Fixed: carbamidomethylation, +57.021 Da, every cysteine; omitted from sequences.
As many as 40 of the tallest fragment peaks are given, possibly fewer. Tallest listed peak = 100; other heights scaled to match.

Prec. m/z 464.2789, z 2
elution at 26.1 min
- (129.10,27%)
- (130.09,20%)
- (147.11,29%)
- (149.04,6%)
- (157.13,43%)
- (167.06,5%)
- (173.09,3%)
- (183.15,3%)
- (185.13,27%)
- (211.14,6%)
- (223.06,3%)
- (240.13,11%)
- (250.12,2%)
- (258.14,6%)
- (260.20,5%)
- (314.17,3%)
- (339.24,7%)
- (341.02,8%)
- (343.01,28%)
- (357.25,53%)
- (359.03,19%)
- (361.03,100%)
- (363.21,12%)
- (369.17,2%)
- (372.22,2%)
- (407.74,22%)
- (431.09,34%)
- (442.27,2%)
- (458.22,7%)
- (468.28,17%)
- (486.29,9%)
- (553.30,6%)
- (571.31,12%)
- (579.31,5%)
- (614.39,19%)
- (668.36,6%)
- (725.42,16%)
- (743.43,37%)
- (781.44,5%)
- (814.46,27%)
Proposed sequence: LAEKEPLK
ID confidence: 99%
Not ruled out: -
Molecular formula: C42H74N10O13 | Calculated mass: 926.5437 Da | Error: -0.5 ppm | Residues whose order the peaks leave open: none
Annotated peaks:
147.11	y1
260.20	y2
357.25	y3
486.29	y4
614.39	y5
743.43	y6
372.22	y6++
814.46	y7
407.74	y7++
185.13	b2
314.17	b3
442.27	b4
571.31	b5
668.36	b6
129.10	y1-H2O
130.09	y1-NH3
339.24	y3-H2O
468.28	y4-H2O
725.42	y6-H2O
363.21	y6-H2O++
553.30	b5-H2O
157.13	a2
183.15	internal PL-CO
211.14	internal PL
240.13	internal EK-H2O
258.14	internal EK
458.22	internal AEKE

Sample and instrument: The sample is from Homo sapiens. Spectra were acquired by HCD fragmentation.